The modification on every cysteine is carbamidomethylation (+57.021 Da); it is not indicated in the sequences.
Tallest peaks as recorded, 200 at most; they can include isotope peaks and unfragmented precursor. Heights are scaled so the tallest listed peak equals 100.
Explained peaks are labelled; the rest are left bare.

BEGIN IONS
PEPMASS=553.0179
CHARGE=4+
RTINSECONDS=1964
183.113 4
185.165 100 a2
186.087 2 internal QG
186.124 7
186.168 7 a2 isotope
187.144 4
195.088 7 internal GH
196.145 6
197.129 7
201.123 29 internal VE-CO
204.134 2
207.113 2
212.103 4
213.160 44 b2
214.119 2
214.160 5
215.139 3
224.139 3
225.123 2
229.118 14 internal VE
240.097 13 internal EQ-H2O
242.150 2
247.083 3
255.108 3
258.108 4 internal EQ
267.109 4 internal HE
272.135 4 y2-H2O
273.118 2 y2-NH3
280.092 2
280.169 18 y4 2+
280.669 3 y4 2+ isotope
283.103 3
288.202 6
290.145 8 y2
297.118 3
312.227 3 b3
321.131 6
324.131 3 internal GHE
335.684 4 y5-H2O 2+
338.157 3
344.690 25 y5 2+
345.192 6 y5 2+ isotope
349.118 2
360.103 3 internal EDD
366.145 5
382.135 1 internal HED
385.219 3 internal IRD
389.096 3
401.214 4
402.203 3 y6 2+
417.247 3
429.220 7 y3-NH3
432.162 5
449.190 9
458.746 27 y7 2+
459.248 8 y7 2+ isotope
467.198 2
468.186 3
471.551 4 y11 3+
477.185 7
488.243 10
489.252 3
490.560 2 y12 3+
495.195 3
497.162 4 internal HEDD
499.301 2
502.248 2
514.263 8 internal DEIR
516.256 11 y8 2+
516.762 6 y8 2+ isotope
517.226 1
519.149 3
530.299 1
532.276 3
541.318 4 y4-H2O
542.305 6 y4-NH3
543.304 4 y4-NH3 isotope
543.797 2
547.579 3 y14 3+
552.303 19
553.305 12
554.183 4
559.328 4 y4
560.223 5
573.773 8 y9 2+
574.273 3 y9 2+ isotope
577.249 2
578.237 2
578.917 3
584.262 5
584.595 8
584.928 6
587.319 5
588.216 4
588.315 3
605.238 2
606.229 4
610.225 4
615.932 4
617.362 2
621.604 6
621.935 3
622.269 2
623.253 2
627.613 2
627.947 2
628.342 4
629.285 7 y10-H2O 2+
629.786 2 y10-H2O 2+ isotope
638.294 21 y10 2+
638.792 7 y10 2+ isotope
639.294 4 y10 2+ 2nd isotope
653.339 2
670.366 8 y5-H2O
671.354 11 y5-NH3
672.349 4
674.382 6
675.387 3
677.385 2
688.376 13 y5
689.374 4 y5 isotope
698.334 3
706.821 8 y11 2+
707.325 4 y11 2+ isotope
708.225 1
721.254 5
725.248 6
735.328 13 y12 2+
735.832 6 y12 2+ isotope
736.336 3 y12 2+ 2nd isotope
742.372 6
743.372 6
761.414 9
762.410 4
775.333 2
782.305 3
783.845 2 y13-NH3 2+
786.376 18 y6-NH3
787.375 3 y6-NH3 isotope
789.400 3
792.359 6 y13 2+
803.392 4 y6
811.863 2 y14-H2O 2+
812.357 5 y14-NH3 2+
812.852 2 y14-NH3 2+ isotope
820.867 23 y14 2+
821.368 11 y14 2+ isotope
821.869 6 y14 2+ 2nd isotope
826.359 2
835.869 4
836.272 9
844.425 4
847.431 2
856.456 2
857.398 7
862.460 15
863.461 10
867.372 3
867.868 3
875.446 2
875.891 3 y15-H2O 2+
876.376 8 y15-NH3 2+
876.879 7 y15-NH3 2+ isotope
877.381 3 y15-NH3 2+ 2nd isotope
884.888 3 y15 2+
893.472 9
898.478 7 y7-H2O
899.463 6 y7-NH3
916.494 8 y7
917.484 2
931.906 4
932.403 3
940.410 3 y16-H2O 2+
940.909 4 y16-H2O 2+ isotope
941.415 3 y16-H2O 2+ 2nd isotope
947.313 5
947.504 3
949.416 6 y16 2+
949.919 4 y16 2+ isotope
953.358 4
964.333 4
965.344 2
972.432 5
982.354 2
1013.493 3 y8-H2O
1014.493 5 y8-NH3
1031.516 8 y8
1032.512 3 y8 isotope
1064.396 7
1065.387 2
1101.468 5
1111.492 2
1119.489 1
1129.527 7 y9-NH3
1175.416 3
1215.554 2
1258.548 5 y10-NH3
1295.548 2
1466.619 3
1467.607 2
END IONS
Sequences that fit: {"VLVEQGNGHEDDIDEIRDR": "confident, 99%"}
Modifications: none | Chemical formula: C90H145N29O36 | Monoisotopic mass: 2208.0407 Da | Explained intensity: 61% | Cleavages seen: 15 of 18 | Protein: Uncharacterized protein (LMXM_08_29_1000, E9ALX2) | Protein's organism: Leishmania mexicana | Precursor neutral mass: 2208.042 Da

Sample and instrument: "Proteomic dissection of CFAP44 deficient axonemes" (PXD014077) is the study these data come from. The sample was taken from Leishmania mexicana MHOM/GT/2001/U1103. Sample conditions: strain: MHOM/GT/2001/U1103 Cas9 T7; material: flagellar skeletons (axonemes) of promastigotes; genotype: parental (Cas9 T7); extract: detergent- and salt-insoluble flagellar skeleton fraction. Proteins were digested with trypsin. Setup: Q Exactive, HCD.